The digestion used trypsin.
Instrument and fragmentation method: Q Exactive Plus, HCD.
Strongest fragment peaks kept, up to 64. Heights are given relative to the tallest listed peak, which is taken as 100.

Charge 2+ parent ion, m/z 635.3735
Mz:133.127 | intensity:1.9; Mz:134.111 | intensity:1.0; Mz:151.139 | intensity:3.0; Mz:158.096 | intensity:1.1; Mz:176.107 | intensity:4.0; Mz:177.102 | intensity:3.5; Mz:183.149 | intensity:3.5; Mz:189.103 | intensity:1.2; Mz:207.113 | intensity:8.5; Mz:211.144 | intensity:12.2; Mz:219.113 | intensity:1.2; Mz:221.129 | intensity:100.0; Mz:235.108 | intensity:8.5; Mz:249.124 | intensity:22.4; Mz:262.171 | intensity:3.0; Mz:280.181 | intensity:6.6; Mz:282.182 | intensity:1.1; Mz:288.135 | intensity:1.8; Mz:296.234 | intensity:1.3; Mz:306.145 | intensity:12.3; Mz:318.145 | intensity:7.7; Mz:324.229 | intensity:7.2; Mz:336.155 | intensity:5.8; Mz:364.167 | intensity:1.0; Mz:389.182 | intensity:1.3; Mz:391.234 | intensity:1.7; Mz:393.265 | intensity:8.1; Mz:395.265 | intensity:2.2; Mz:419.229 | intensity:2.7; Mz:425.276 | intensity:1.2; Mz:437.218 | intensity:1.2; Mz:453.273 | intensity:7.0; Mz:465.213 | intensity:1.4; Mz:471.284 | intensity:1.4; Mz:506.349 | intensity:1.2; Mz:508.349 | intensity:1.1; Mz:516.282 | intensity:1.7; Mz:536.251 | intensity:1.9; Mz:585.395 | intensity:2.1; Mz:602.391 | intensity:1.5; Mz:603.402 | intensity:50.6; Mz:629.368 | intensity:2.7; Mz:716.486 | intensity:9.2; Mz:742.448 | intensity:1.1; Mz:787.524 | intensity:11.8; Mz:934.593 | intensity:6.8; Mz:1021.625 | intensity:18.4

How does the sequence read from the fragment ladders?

With a charge of 2+, the precursor at m/z 635.3735 amounts to 1268.732 Da as a neutral molecule.

y series | from C-terminus | start H2O + H+ (19.018):
y1 151.139: +132.121 = K(+4.03)
y2 280.181: +129.042 = E
y3 393.265: +113.084 = L/I
y4 506.349: +113.084 = L/I
y5 603.402: +97.053 = P
y6 716.486: +113.084 = L/I
y7 787.524: +71.038 = A
y8 934.593: +147.069 = F
y9 1021.625: +87.032 = S
Whole peptide (MH+) minus the last y ion: 248.11 = perhaps F + T (order unknown)

b ladder, read from the N-terminal end, beginning with a proton (1.007):
b2 249.124: +248.117 = perhaps F + T (order unknown)
b3 336.155: +87.031 = S

That gives (248.117 Da)SFALPLLEK[Label:2H(4)]; these steps do not settle the rest. Leu and Ile weigh the same, so both are written L.

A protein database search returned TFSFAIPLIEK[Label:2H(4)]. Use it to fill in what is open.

248.117 Da is TF, whose residues add up to 248.116.
The whole peptide comes to 1268.732 Da, against 1268.732 measured.

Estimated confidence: high, 99%
Annotation: a2 = 221.13, y5 = 603.40, b2 = 249.12, y9 = 1021.63, SFA internal = 306.15, IP internal = 211.14, y7 = 787.52, y6 = 716.49, FS-CO internal = 207.11, FS internal = 235.11, y3 = 393.27, b3-H2O = 318.15, IPL internal = 324.23, PLIE internal = 453.27, y8 = 934.59, y2 = 280.18, b3 = 336.16, IP-CO internal = 183.15, y1 = 151.14, y2-H2O = 262.17, SFAI internal = 419.23, AIPL internal = 395.27, y5-H2O = 585.40, b5-H2O = 536.25, y1-H2O = 133.13, SFA-H2O internal = 288.14, b4-H2O = 465.21, FA internal = 219.11, y4 = 506.35, AIP internal = 282.18, y1-NH3 = 134.11